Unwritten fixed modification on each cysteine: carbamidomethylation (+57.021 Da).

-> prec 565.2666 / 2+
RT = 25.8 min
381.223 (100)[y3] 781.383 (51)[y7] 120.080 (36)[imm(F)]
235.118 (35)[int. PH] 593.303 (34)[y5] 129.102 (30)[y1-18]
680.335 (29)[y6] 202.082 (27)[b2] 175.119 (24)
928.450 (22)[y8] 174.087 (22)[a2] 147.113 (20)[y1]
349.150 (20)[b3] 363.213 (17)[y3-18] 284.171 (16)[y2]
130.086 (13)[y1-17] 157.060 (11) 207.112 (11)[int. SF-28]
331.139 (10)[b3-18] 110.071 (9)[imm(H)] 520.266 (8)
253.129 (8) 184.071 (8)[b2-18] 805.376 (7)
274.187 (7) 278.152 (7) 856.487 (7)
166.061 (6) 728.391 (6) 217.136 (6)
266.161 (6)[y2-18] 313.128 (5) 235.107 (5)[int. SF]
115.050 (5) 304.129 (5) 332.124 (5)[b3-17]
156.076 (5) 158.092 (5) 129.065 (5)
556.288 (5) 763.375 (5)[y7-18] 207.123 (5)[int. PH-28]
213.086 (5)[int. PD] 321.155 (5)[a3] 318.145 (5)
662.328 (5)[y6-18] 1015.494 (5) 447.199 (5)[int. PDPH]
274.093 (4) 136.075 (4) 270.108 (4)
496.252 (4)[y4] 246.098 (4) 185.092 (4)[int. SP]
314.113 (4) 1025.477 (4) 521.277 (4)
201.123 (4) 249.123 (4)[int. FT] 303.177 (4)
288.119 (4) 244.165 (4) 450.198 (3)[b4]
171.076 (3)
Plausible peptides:
  NSFTSPDPHK (confidence 0.99)
Share of listed intensity explained: 75% | Backbone bonds with an ion: 8 of 9 | Stretches of unproven order: N1-S2

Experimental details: The sample is from Homo sapiens. Recorded for this sample: clinical group: histologically normal; time: adult; material: CD8+ T cells; extract: SDS-PAGE gel protein fractionation; method: gel fractionation, LTQ Orbitrap Elite; fraction: 21. Ions fragmented via HCD.